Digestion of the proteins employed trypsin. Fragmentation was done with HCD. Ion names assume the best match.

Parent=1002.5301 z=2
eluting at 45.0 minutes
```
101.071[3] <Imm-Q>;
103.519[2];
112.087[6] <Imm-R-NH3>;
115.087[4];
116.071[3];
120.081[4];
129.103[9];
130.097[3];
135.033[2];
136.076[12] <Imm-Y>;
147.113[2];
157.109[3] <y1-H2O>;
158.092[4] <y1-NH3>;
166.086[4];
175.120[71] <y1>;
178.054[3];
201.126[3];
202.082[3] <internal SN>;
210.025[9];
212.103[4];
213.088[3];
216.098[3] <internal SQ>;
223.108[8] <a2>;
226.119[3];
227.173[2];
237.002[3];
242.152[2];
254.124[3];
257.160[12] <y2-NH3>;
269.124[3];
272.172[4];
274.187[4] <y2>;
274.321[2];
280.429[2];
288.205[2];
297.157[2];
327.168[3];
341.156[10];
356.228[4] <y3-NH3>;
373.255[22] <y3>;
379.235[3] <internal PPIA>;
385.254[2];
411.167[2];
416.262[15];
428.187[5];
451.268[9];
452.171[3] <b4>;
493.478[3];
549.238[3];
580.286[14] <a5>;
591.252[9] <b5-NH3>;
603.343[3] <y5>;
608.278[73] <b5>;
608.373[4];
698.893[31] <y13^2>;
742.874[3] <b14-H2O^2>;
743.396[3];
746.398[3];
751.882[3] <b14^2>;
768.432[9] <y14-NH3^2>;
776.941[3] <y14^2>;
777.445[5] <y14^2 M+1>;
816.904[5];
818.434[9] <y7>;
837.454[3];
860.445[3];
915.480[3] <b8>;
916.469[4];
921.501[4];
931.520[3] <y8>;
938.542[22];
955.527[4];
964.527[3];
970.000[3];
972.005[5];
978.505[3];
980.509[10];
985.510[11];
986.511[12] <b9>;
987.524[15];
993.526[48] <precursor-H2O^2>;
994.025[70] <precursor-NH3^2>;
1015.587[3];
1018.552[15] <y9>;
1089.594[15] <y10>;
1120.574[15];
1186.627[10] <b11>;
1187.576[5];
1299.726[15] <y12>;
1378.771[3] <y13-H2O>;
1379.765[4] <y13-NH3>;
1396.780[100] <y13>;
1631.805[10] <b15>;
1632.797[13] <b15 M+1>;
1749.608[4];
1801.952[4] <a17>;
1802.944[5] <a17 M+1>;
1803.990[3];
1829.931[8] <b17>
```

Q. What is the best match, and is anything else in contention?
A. YSSNRPPIASLSQTEVVR
Confidence: 0.99